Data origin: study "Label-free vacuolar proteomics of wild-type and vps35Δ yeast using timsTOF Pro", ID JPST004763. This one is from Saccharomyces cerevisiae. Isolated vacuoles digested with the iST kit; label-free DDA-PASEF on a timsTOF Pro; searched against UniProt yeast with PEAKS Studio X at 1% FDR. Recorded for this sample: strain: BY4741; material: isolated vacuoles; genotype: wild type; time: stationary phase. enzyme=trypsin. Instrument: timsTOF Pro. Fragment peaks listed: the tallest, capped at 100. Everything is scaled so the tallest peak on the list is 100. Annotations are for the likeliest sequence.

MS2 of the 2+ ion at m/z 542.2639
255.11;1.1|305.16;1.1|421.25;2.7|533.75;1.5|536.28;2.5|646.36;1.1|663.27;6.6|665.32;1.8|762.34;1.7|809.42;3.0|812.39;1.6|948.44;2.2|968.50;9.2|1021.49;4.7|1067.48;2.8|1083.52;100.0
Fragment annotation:
| m/z | ion |
|---|---|
| 421.25 | y3 |
| 536.28 | y4 |
| 665.32 | y5 |
| 812.39 | y6 |
| 968.50 | y7 |
| 663.27 | b5 |
| 762.34 | b6 |
| 305.16 | y2-NH3 |
| 255.11 | b2-NH3 |
| 533.75 | precursor-NH3++ |
| 1083.52 | precursor |
Top hit: DRFEDVFR [high]
Molecular formula: C48H70N14O15 | Monoisotopic mass: 1082.5145 Da | Matched intensity: 90% | Backbone bonds with an ion: 6 of 7 | Protein: Protein SEY1 (SEY1, Q99287) | Measured neutral mass: 1082.513 Da